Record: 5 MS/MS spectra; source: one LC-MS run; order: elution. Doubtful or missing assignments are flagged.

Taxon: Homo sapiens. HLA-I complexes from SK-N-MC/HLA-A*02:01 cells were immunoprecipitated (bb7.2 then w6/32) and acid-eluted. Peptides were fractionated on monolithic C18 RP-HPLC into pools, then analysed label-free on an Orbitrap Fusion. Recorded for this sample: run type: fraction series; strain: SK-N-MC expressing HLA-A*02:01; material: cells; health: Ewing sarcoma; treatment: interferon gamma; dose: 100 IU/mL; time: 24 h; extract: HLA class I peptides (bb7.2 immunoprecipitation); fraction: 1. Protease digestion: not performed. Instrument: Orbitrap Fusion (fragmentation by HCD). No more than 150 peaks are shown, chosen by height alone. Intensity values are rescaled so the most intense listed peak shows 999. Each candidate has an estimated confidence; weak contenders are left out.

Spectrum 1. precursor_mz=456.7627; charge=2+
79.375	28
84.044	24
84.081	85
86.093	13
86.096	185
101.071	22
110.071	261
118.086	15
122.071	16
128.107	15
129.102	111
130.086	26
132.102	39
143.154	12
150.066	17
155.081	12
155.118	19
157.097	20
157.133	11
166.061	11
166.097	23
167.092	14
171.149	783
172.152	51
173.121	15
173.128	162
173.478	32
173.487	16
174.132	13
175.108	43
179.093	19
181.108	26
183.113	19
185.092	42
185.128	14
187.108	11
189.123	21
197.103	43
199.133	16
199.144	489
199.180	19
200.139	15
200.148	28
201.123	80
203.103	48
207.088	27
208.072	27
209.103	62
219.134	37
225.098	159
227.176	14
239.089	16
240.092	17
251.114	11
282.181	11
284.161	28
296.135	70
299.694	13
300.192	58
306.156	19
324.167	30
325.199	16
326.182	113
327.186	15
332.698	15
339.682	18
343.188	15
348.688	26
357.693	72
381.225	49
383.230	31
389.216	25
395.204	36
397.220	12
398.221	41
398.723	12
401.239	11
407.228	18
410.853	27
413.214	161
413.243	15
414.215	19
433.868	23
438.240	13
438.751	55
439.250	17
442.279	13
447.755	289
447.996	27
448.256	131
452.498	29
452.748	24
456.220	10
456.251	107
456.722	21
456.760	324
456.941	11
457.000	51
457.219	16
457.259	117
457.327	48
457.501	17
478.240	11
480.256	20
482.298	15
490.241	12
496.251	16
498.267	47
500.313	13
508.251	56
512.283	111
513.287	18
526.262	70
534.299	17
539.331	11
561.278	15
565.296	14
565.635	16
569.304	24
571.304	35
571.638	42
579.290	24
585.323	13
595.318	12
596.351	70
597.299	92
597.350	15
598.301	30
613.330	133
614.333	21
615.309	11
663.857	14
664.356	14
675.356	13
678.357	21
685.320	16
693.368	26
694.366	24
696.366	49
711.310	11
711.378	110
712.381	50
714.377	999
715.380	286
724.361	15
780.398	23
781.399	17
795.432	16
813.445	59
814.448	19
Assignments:
118.086	y1
189.123	y2
326.182	y3
413.214	y4
512.283	y5
613.330	y6
714.377	y7
357.693	y7++
813.445	y8
407.228	y8++
199.144	b2
300.192	b3
401.239	b4
500.313	b5
795.432	b8
398.221	b8++
395.204	y4-H2O
595.318	y6-H2O
696.366	y7-H2O
348.688	y7-H2O++
282.181	b3-H2O
383.230	b4-H2O
482.298	b5-H2O
389.216	b8-H2O++
171.149	a2
447.755	prec-H2O++
456.760	prec++
173.128	internal VT-CO
175.108	internal TT-CO
181.108	internal HA-CO
183.113	internal VT-H2O
185.092	internal TT-H2O
187.108	internal VS
197.103	internal SH-CO
201.123	internal VT
203.103	internal TT
207.088	internal SH-H2O
209.103	internal HA
225.098	internal SH
296.135	internal SHA
306.156	internal VSH-H2O
324.167	internal VSH
110.071	H immonium
172.152	a2 isotope
174.132	internal VT-CO isotope
200.148	b2 isotope
327.186	y3 isotope
398.723	b8++ isotope
414.215	y4 isotope
448.256	prec-H2O++ isotope
513.287	y5 isotope
614.333	y6 isotope
715.380	y7 isotope
814.448	y8 isotope
Call: VVTTVSHAV (0.99)
Mods: none
Matched intensity: 67%
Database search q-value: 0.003
Protein match: Sec1 family domain-containing protein 2 (SCFD2, Q8WU76)
Protein's organism: Homo sapiens

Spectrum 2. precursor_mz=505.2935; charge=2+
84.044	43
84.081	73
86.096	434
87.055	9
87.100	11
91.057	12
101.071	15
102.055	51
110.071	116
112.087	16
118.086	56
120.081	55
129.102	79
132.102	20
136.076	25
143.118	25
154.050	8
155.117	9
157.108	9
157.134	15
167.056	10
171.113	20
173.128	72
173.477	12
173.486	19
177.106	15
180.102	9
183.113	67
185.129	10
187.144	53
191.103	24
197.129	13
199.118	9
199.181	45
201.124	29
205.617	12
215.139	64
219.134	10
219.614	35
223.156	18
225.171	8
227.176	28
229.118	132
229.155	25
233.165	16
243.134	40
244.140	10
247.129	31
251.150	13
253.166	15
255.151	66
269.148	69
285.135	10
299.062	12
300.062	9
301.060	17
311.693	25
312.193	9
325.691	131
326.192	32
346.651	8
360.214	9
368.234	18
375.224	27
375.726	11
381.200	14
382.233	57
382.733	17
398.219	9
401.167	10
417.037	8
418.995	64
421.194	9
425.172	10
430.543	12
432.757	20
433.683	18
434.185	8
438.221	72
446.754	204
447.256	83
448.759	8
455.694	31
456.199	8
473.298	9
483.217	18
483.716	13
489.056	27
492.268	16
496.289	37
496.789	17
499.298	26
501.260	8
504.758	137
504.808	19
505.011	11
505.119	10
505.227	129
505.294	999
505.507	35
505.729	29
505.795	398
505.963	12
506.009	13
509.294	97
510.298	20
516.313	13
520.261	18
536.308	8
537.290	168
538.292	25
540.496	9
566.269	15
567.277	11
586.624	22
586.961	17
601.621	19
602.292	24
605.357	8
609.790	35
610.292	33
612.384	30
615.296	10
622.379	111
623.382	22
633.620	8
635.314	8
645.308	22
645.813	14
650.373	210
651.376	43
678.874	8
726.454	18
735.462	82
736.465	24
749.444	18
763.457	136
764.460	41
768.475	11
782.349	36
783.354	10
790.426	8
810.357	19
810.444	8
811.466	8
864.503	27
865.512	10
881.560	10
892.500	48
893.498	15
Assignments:
118.086	y1
247.129	y2
360.214	y3
473.298	y4
244.140	b2
381.200	b3
438.221	b4
219.614	b4++
537.290	b5
269.148	b5++
650.373	b6
325.691	b6++
763.457	b7
382.233	b7++
892.500	b8
446.754	b8++
229.118	y2-H2O
421.194	b4-NH3
520.261	b5-NH3
509.294	a5
622.379	a6
735.462	a7
864.503	a8
496.289	prec-H2O++
505.294	prec++
199.181	internal LL-CO
215.139	internal LE-CO
227.176	internal LL
243.134	internal LE
84.044	E-H2O immonium
86.096	L/I immonium
102.055	E immonium
110.071	H immonium
112.087	R-NH3 immonium
87.100	L/I immonium isotope
326.192	b6++ isotope
382.733	b7++ isotope
447.256	b8++ isotope
496.789	prec-H2O++ isotope
505.795	prec++ isotope
510.298	a5 isotope
538.292	b5 isotope
623.382	a6 isotope
651.376	b6 isotope
736.465	a7 isotope
764.460	b7 isotope
865.512	a8 isotope
893.498	b8 isotope
Call: RSHGVLLEV (0.99)
Mods: none
Matched intensity: 66%
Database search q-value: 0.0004
Protein match: MIT domain-containing protein 1 (MITD1, Q8WV92)
Protein's organism: Homo sapiens

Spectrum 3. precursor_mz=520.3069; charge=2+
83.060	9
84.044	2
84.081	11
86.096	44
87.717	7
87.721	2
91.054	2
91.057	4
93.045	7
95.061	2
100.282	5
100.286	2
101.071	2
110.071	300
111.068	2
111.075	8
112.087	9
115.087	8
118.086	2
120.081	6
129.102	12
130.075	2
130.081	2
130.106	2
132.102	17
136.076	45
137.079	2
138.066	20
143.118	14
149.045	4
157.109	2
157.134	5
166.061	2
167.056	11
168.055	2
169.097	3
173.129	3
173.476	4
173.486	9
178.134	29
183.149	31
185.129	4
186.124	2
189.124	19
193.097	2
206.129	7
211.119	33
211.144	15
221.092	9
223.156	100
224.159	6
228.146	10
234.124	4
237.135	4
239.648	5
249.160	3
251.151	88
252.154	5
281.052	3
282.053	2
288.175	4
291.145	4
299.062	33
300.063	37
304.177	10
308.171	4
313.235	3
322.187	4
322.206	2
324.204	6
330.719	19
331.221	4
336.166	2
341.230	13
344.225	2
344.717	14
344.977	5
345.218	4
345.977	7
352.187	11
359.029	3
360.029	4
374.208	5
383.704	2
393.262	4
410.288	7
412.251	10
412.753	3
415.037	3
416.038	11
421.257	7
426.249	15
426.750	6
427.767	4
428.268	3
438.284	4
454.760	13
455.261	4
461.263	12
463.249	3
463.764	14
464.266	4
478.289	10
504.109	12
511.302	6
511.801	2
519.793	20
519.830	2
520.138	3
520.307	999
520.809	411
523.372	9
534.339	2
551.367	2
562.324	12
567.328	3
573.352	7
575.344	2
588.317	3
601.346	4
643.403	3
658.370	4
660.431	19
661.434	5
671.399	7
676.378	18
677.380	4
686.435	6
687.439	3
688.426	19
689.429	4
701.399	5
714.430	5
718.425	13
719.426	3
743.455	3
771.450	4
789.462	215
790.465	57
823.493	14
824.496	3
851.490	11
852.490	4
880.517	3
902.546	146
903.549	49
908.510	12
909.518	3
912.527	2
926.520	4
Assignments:
132.102	y1
189.124	y2
352.187	y3
562.324	y5
718.425	y6
789.462	y7
902.546	y8
251.151	b2
322.187	b3
478.289	b4
239.648	b4++
575.344	b5
288.175	b5++
688.426	b6
344.717	b6++
851.490	b7
426.249	b7++
908.510	b8
454.760	b8++
701.399	y6-NH3
304.177	b3-H2O
461.263	b4-NH3
671.399	b6-NH3
223.156	a2
660.431	a6
823.493	a7
880.517	a8
511.302	prec-H2O++
520.307	prec++
157.134	internal LA-CO
183.149	internal PI-CO
185.129	internal LA
193.097	internal YG-CO
211.144	internal PI
221.092	internal YG
228.146	internal AR
341.230	internal LAR
374.208	internal PIY
438.284	internal LARP
86.096	L/I immonium
110.071	H immonium
112.087	R-NH3 immonium
136.076	Y immonium
111.075	H immonium isotope
137.079	Y immonium isotope
224.159	a2 isotope
252.154	b2 isotope
345.218	b6++ isotope
426.750	b7++ isotope
455.261	b8++ isotope
511.801	prec-H2O++ isotope
520.809	prec++ isotope
661.434	a6 isotope
689.429	b6 isotope
719.426	y6 isotope
790.465	y7 isotope
824.496	a7 isotope
852.490	b7 isotope
903.549	y8 isotope
909.518	b8 isotope
Call: HLARPIYGL (0.99)
Mods: none
Matched intensity: 83%
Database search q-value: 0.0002
Protein match: Zinc finger transcription factor Trps1 (TRPS1, Q9UHF7)
Protein's organism: Homo sapiens

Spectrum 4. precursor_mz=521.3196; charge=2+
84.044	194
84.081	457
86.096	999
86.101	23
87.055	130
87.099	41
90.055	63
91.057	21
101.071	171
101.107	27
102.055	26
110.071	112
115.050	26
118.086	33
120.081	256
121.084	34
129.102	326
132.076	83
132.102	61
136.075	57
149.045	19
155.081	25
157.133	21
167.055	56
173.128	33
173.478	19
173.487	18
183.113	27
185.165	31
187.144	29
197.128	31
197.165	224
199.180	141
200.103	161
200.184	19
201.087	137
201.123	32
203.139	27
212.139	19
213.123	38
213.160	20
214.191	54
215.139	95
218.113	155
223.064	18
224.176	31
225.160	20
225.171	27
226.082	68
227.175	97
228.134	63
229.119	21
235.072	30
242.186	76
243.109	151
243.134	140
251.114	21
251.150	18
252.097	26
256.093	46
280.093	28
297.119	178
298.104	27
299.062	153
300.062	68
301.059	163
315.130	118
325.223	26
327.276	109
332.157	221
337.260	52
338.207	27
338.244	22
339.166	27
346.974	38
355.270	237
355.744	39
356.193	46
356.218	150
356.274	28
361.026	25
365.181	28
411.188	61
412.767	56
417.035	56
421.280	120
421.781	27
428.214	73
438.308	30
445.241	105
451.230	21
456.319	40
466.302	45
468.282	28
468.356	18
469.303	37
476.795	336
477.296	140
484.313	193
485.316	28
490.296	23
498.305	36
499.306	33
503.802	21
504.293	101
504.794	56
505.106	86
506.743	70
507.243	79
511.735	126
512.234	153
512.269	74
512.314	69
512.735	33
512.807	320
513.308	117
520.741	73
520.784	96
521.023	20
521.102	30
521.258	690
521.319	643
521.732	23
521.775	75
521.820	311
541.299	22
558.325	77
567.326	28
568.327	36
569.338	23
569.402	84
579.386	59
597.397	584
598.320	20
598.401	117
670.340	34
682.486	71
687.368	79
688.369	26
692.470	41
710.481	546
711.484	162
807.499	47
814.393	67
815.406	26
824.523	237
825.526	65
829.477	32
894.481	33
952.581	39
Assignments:
90.055	y1
218.113	y2
332.157	y3
445.241	y4
558.325	y5
687.368	y6
227.175	b2
355.270	b3
484.313	b4
597.397	b5
710.481	b6
355.744	b6++
824.523	b7
412.767	b7++
952.581	b8
476.795	b8++
200.103	y2-H2O
201.087	y2-NH3
315.130	y3-NH3
428.214	y4-NH3
541.299	y5-NH3
670.340	y6-NH3
337.260	b3-H2O
338.244	b3-NH3
466.302	b4-H2O
579.386	b5-H2O
692.470	b6-H2O
807.499	b7-NH3
468.282	b8-NH3++
199.180	a2
327.276	a3
456.319	a4
569.402	a5
682.486	a6
512.314	prec-H2O++
512.807	prec-NH3++
521.319	prec++
214.191	internal LK-CO
215.139	internal EL-CO
228.134	internal IN
242.186	internal LK
243.109	internal NQ
243.134	internal EL
338.207	internal ELI-H2O
356.193	internal INQ
356.218	internal ELI
84.044	E-H2O immonium
84.081	K-NH3 immonium
86.096	L/I immonium
87.055	N immonium
101.071	Q immonium
101.107	K immonium
102.055	E immonium
87.099	L/I immonium isotope
200.184	a2 isotope
477.296	b8++ isotope
485.316	b4 isotope
513.308	prec-NH3++ isotope
521.820	prec++ isotope
598.401	b5 isotope
688.369	y6 isotope
711.484	b6 isotope
825.526	b7 isotope
Call: ILKELINQA (0.75)

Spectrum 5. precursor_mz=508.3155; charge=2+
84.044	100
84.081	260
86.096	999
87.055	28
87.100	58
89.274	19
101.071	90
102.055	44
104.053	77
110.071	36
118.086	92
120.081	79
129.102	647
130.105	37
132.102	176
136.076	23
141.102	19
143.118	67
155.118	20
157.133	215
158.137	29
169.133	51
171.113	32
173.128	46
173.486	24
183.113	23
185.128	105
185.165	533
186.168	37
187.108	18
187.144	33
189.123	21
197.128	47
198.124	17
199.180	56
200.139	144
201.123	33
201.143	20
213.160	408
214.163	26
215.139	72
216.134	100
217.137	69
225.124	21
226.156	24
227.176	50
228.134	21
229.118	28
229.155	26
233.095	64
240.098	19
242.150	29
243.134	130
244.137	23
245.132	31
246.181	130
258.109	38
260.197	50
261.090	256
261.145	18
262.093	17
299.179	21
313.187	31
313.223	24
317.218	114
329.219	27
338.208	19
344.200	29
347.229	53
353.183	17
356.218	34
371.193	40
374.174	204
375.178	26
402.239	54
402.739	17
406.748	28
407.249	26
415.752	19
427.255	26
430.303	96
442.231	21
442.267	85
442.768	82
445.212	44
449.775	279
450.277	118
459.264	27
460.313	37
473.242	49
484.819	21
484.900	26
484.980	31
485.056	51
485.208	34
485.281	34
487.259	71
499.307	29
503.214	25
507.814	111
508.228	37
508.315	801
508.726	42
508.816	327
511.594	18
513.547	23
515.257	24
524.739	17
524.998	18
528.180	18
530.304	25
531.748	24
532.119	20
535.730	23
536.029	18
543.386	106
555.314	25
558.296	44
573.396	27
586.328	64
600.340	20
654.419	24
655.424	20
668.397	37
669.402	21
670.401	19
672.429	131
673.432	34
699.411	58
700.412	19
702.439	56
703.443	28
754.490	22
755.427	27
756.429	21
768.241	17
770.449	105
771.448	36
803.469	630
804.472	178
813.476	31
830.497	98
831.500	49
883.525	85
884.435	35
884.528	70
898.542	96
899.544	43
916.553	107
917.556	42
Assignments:
118.086	y1
246.181	y2
317.218	y3
430.303	y4
543.386	y5
672.429	y6
803.469	y7
402.239	y7++
916.553	y8
213.160	b2
344.200	b3
473.242	b4
586.328	b5
699.411	b6
770.449	b7
898.542	b8
449.775	b8++
229.155	y2-NH3
654.419	y6-H2O
185.165	a2
499.307	prec-H2O++
508.315	prec++
157.133	internal IA-CO
185.128	internal IA
199.180	internal II-CO
200.139	internal AK
215.139	internal EI-CO
217.137	internal LM-CO
225.124	internal EI-H2O
227.176	internal II
233.095	internal ME-CO
243.134	internal EI
245.132	internal LM
261.090	internal ME
313.223	internal IAK
338.208	internal EII-H2O
356.218	internal EII
374.174	internal LME
427.255	internal EIIA
487.259	internal LMEI
84.044	E-H2O immonium
84.081	K-NH3 immonium
86.096	L/I immonium
102.055	E immonium
104.053	M immonium
87.100	L/I immonium isotope
158.137	internal IA-CO isotope
186.168	a2 isotope
201.143	internal AK isotope
214.163	b2 isotope
244.137	internal EI isotope
262.093	internal ME isotope
375.178	internal LME isotope
402.739	y7++ isotope
450.277	b8++ isotope
508.816	prec++ isotope
655.424	y6-H2O isotope
673.432	y6 isotope
700.412	b6 isotope
771.448	b7 isotope
804.472	y7 isotope
899.544	b8 isotope
917.556	y8 isotope
Call: VLMEIIAKV (0.99)
Mods: none
Matched intensity: 68%
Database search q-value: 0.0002
Protein match: Serine/threonine-protein kinase ATR (ATR, Q13535)
Protein's organism: Homo sapiens